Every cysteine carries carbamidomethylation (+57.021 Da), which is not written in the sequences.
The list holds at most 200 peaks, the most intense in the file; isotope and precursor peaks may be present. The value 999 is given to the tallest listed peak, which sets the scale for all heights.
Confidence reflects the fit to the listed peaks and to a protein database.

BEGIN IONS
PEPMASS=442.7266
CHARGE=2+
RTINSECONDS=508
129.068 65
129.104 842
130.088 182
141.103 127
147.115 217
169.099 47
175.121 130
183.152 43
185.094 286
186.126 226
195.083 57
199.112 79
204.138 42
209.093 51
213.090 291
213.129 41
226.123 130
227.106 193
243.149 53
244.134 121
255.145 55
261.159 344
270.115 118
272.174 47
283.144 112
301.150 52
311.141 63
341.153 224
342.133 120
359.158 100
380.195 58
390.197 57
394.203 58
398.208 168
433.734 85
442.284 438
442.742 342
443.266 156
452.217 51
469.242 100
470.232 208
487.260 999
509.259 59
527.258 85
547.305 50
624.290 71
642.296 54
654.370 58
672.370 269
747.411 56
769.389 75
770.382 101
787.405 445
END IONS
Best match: PDGKPENK - 99%
Share of listed intensity explained: 70%; From protein: Inorganic pyrophosphatase 2, mitochondrial (Ppa2, Q91VM9); Residues: 239-246; Taxon: Mus musculus; Measured neutral mass: 883.439 Da; Specificity: one end was not made by the enzyme; Order not shown by the fragments: none
Peak identities:
147.115 → y1
261.159 → y2
390.197 → y3
487.260 → y4
244.134 → y4(2+)
672.370 → y6
787.405 → y7
394.203 → y7(2+)
213.090 → b2
270.115 → b3
398.208 → b4
129.104 → y1-H2O
130.088 → y1-NH3
243.149 → y2-H2O
469.242 → y4-H2O
470.232 → y4-NH3
654.370 → y6-H2O
769.389 → y7-H2O
770.382 → y7-NH3
195.083 → b2-H2O
380.195 → b4-H2O
185.094 → a2
433.734 → precursor-H2O(2+)
186.126 → GK internal
199.112 → PE-CO internal
209.093 → PE-H2O internal
227.106 → PE internal
341.153 → PEN internal

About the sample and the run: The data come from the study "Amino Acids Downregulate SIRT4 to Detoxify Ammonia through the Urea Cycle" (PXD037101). The analysed material came from Mus musculus. Digest: trypsin. MS/MS on Orbitrap Fusion Lumos, fragmentation by HCD.